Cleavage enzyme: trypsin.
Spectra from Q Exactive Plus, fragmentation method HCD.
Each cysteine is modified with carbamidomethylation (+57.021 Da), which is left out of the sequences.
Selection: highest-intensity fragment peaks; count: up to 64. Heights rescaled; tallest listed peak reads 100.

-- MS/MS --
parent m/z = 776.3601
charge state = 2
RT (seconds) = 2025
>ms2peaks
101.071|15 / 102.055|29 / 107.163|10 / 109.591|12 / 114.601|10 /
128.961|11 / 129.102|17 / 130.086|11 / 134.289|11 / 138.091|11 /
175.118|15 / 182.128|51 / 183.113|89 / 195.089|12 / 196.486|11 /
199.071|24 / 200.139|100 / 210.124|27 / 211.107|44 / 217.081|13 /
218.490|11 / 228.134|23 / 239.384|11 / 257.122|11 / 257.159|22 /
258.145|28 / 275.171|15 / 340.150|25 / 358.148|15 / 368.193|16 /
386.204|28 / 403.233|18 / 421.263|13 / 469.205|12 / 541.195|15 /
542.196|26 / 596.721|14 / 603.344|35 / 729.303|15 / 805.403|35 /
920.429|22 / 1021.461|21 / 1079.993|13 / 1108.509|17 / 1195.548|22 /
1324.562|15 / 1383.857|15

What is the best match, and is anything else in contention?
1) QVESSTDSDSLQQK - very strong, 99%

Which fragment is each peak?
[(275.171, "y2"), (403.233, "y3"), (603.344, "y5"), (805.403, "y7"), (920.429, "y8"), (1108.509, "y10"), (1195.548, "y11"), (228.134, "b2"), (129.102, "y1-H2O"), (130.086, "y1-NH3"), (257.159, "y2-H2O"), (258.145, "y2-NH3"), (386.204, "y3-NH3"), (210.124, "b2-H2O"), (211.107, "b2-NH3"), (340.150, "b3-NH3"), (729.303, "b7-H2O"), (101.071, "a1"), (200.139, "a2"), (199.071, "int. ES-H2O"), (217.081, "int. ES"), (257.122, "int. QQ"), (102.055, "immonium E")]

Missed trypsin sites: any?
None present.

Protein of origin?
(thale cress) hypothetical protein (AT9943_LOCUS8460, A0A7G2EEB1), residues 433 to 446; number of other genes with the same peptide: 2.